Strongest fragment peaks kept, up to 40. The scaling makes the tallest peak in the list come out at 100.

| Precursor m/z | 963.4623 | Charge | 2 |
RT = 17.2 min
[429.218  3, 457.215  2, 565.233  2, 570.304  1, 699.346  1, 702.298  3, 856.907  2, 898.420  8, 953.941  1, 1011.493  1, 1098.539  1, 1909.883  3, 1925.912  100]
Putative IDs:
  VNGWIEESLPVHC(+57.02)TER, high, 99%
Formula: C83H128N24O27S; Precursor error: -0.1 ppm; Cleavages seen: 7 of 15; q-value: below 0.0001; Taxon: Akkermansia muciniphila; Neutral mass: 1924.910 Da; Order not shown by the fragments: V1-N2, G3-W4, S8-L9, P10-V11, H12-R16
Peak identities: 702.30 (y5); 898.42 (y7 +PV); 1098.54 (y9 +SL); 856.91 (y14++); 457.22 (b4); 570.30 (b5 +I); 699.35 (b6 +E); 1925.91 (precursor)

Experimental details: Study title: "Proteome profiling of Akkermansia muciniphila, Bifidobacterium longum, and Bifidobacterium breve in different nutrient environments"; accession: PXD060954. Organism of origin: Akkermansia muciniphila ATCC BAA-835. Experimental condition: strain: ATCC BAA-835; treatment: monoculture; medium: BHI base medium; material: cell pellet; time: 24 h. Digestion protease: trypsin. Data were collected on timsTOF Pro.